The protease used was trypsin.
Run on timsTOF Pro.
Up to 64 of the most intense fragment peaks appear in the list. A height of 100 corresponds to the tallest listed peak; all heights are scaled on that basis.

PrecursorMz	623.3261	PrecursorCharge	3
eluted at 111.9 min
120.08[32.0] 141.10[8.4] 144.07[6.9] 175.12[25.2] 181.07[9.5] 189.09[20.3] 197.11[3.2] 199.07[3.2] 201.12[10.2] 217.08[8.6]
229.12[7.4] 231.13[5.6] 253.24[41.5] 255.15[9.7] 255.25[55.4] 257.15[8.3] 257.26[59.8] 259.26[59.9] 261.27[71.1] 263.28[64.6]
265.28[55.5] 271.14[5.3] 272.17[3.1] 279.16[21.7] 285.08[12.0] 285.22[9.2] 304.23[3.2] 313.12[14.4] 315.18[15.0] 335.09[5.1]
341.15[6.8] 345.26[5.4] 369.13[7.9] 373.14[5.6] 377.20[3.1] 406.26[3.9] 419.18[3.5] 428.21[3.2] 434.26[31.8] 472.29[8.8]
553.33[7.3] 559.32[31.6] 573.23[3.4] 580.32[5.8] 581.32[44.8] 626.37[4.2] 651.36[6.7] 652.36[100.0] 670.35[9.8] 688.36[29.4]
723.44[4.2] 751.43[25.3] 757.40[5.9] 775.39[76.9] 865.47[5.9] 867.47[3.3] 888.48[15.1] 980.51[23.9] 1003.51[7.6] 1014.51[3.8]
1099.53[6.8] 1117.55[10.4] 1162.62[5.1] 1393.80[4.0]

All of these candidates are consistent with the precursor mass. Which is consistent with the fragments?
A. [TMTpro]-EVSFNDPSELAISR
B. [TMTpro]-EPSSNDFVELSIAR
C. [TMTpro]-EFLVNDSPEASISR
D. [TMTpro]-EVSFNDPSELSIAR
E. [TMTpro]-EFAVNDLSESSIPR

E, which is [TMTpro]-EFAVNDLSESSIPR. b and y ions with a match: 2 for A, 2 for B, 3 for C, 2 for D and 15 for E.

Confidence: 99%
Interpreted peaks: 175.12 y1 +R, 272.17 y2 +P, 472.29 y4 +SI, 559.32 y5 +S, 688.36 y6 +E, 775.39 y7 +S, 888.48 y8 +L, 1003.51 y9 +D, 1117.55 y10 +N, 434.26 b1 +[TMTpro]-E, 581.32 b2 +F, 652.36 b3 +A, 751.43 b4 +V, 865.47 b5 +N, 980.51 b6 +D, 255.15 y2-NH3, 670.35 y6-H2O, 757.40 y7-H2O, 1099.53 y10-H2O, 1162.62 b8-H2O, 406.26 a1, 553.33 a2, 189.09 internal-SE-CO, 199.07 internal-SE-H2O, 201.12 internal-LS, 217.08 internal-SE, 229.12 internal-DL, 120.08 F immonium